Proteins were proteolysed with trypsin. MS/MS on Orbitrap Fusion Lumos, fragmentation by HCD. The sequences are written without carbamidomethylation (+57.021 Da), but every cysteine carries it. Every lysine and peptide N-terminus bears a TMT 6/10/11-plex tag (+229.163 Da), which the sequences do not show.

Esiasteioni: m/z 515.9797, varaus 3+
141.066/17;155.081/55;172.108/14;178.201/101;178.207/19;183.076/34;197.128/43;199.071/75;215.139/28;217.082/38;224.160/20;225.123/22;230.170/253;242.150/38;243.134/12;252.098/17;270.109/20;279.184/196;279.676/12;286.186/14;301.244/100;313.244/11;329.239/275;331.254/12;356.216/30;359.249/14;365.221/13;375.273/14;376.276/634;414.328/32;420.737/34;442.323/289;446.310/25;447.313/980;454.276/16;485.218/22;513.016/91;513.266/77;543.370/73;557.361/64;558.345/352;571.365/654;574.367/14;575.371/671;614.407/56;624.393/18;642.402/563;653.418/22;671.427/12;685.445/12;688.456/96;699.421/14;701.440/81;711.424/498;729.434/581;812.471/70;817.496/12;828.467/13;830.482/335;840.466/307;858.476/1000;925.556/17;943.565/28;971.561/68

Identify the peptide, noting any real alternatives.
- VIEASEIQAK | 99%

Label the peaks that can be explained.
376.276 [y1+], 447.313 [y2+], 224.160 [y2++], 575.371 [y3+], 688.456 [y4+], 817.496 [y5+], 329.239 [b1+], 442.323 [b2+], 571.365 [b3+], 642.402 [b4+], 729.434 [b5+], 858.476 [b6+], 971.561 [b7+], 359.249 [y1-NH3+], 557.361 [y3-H2O+], 558.345 [y3-NH3+], 279.676 [y3-NH3++], 671.427 [y4-NH3+], 624.393 [b4-H2O+], 711.424 [b5-H2O+], 840.466 [b6-H2O+], 301.244 [a1+], 414.328 [a2+], 543.370 [a3+], 614.407 [a4+], 701.440 [a5+], 830.482 [a6+], 943.565 [a7+], 199.071 [internal-SE-H2O], 215.139 [internal-IE-CO], 217.082 [internal-SE], 225.123 [internal-IE-H2O], 242.150 [internal-IQ], 243.134 [internal-IE], 230.170 [cleaved tag]

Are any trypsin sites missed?
No missed sites.